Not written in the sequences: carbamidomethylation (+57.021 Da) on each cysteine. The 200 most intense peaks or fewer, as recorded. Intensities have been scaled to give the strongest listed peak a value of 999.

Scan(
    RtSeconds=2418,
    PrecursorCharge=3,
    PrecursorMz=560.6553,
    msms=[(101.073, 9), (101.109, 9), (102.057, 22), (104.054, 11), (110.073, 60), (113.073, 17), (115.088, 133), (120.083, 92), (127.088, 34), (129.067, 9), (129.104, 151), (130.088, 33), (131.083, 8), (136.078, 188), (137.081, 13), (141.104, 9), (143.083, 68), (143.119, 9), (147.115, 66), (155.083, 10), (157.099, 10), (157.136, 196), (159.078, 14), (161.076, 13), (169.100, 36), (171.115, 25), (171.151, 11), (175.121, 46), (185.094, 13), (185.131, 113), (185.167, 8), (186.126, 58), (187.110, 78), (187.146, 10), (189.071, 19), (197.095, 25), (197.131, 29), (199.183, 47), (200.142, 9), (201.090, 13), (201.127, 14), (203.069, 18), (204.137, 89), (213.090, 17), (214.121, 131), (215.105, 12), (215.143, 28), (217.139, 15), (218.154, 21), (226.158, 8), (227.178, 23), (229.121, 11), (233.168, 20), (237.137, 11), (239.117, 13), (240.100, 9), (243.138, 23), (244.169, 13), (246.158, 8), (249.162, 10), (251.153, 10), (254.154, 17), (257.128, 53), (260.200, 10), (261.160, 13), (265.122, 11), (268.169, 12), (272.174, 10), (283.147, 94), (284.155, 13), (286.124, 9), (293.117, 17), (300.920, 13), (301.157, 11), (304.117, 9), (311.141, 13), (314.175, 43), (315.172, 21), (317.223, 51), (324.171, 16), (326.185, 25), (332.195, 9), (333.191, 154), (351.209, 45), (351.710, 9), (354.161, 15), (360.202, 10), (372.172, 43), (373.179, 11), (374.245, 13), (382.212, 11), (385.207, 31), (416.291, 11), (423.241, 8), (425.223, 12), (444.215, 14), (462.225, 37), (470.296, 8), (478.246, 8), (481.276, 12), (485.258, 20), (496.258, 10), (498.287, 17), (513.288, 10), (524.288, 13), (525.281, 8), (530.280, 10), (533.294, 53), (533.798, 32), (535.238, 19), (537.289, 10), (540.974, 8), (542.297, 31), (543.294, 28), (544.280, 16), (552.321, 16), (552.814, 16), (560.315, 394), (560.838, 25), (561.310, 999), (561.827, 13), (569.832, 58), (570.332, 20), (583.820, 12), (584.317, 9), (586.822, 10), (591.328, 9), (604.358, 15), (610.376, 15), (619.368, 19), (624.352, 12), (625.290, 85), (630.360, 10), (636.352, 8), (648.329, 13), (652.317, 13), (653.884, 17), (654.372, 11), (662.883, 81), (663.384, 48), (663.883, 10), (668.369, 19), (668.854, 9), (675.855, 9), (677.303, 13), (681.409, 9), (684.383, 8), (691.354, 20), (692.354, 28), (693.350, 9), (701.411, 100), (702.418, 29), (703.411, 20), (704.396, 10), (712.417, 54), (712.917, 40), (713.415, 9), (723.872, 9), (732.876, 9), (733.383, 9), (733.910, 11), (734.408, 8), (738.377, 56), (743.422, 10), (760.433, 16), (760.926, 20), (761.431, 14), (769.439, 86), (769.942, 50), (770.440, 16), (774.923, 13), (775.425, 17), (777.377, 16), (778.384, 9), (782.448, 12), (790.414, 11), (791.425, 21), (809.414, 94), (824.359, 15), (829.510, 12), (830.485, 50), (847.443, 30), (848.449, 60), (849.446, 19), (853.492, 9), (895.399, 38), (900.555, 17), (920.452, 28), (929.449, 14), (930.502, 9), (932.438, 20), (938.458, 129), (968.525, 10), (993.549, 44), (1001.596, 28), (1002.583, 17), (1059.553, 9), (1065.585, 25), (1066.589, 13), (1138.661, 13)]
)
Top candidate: [Carbamyl]-VNVSVHTAKPGMVIGK
Reliability: probable, 90%
Formula: C73H126N22O21S
Precursor error: +15.0 ppm
Cleavages seen: 13 of 15
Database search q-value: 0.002
Fragment annotation: 101.109 imm(K) | 104.054 imm(M) | 110.073 imm(H) | 115.088 a1 | 129.104 y1-H2O | 130.088 y1-NH3 | 143.083 b1 | 147.115 y1 | 186.126 y2-H2O | 187.110 y2-NH3 | 204.137 y2 | 239.117 b2-H2O | 240.100 b2-NH3 | 257.128 b2 | 286.124 internal-PGM | 301.157 internal-NVS | 317.223 y3 | 324.171 internal-SVH | 351.209 y7(2+) | 351.710 y7(2+) 13C | 416.291 y4 | 423.241 internal-VSVH | 425.223 b4-H2O | 481.276 b9-H2O(2+) | 524.288 b5-H2O | 542.297 b5 | 569.832 y11(2+) | 570.332 y11(2+) 13C | 604.358 y6 | 619.368 y12(2+) | 653.884 y13-H2O(2+) | 654.372 y13-NH3(2+) | 662.883 y13(2+) | 663.384 y13(2+) 13C | 663.883 y13(2+) 13C2 | 684.383 y7-NH3 | 701.411 y7 | 702.418 y7 13C | 703.411 y14-H2O(2+) | 712.417 y14(2+) | 712.917 y14(2+) 13C | 713.415 y14(2+) 13C2 | 760.433 y15-H2O(2+) | 760.926 y15-NH3(2+) | 761.431 y15-NH3(2+) 13C | 769.439 y15(2+) | 769.942 y15(2+) 13C | 770.440 y15(2+) 13C2 | 829.510 y8 | 1001.596 y10 | 1138.661 y11

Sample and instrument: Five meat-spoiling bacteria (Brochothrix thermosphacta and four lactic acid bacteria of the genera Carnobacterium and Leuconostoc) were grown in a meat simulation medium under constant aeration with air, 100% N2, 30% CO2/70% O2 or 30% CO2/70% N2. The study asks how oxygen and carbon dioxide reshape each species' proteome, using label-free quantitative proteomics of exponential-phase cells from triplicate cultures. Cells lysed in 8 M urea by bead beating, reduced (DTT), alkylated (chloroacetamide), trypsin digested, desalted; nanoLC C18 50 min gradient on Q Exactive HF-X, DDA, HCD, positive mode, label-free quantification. Sample conditions: material: bacterial cells; medium: meat simulation medium; time: exponential growth phase. Protein cleavage by trypsin. MS instrument: Q Exactive HF-X | fragmentation: HCD.